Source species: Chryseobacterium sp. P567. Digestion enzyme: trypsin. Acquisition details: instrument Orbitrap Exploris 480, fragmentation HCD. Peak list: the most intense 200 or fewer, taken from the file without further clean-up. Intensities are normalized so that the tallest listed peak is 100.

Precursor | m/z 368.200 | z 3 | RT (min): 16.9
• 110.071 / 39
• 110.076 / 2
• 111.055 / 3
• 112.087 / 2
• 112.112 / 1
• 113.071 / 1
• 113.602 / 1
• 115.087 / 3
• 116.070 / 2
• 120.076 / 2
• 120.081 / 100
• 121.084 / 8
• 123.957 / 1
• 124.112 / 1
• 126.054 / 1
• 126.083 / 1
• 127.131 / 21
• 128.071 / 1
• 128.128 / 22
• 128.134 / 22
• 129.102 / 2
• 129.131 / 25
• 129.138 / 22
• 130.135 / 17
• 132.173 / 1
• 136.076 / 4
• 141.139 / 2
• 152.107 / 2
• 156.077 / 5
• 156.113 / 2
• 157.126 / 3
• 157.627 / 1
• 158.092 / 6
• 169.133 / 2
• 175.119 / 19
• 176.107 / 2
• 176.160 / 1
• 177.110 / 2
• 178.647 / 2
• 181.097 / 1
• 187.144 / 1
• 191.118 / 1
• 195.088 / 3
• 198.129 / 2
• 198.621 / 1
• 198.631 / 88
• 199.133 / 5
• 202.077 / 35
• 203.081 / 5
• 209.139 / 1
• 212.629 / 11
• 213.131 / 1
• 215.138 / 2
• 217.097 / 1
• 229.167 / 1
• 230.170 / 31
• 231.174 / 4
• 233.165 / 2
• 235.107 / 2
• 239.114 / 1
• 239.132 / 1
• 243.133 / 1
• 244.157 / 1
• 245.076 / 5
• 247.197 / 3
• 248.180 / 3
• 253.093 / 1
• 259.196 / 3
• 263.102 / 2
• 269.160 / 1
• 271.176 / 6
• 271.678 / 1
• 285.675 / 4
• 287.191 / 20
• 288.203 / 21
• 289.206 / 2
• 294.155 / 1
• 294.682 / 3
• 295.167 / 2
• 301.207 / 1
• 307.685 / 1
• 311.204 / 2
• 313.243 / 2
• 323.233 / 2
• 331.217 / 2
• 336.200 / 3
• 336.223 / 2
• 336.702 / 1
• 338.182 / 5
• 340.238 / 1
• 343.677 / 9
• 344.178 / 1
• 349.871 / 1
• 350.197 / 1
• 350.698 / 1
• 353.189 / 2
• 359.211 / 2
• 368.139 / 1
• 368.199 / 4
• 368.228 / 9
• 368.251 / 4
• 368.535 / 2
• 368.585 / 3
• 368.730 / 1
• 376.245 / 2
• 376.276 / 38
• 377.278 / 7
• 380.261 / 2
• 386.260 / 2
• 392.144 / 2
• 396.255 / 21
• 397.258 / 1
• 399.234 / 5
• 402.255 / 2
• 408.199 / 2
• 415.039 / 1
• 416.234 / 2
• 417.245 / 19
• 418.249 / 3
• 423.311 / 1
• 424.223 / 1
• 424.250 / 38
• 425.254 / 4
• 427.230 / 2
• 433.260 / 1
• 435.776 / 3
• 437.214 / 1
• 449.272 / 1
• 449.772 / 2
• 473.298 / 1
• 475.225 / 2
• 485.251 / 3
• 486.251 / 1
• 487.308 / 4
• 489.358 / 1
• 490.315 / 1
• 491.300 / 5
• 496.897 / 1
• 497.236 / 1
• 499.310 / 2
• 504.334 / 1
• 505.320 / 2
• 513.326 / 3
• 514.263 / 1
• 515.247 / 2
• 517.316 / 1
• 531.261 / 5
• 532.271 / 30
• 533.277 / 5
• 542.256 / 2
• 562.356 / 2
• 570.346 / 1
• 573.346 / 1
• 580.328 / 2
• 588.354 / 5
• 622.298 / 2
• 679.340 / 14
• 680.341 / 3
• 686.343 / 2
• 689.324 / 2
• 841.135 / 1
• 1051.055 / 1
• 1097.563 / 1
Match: (+229.16)-GHFDELR
Certainty: 99%
Competing matches: none found
Modified residues: a TMT 6/10/11-plex tag on the N-terminus | Elemental formula: C46[13C]4H76N13[15N]O14 | Calculated mass: 1101.5770 Da | Cleavages seen: 6 of 6 | From protein: Peptidyl-prolyl cis-trans isomerase (EU348_21220, A0A411DTB1) | Position in protein: 117-123
Peak annotations:
m/z 110.071: Imm-H
m/z 112.087: Imm-R-NH3
m/z 120.081: Imm-F
m/z 121.084: Imm-F isotope
m/z 127.131: reporter
m/z 128.128: reporter
m/z 128.134: reporter
m/z 129.131: reporter
m/z 129.138: reporter
m/z 130.135: reporter
m/z 158.092: y1-NH3
m/z 175.119: y1
m/z 212.629: b2^2+
m/z 213.131: b2^2+ isotope
m/z 215.138: internal EL-CO
m/z 230.170: tag ion
m/z 231.174: tag ion isotope
m/z 235.107: internal FD-CO
m/z 243.133: internal EL
m/z 245.076: internal DE
m/z 259.196: a1
m/z 263.102: internal FD
m/z 271.176: y2-NH3
m/z 287.191: b1
m/z 288.203: y2
m/z 289.206: y2 isotope
m/z 343.677: b4^2+
m/z 344.178: b4^2+ isotope
m/z 368.199: p^3+
m/z 368.535: p^3+ isotope
m/z 392.144: internal FDE
m/z 396.255: a2
m/z 397.258: a2 isotope
m/z 399.234: y3-H2O
m/z 408.199: b5^2+
m/z 417.245: y3
m/z 418.249: y3 isotope
m/z 424.250: b2
m/z 425.254: b2 isotope
m/z 514.263: y4-H2O
m/z 515.247: y4-NH3
m/z 532.271: y4
m/z 533.277: y4 isotope
m/z 679.340: y5
m/z 680.341: y5 isotope
m/z 686.343: b4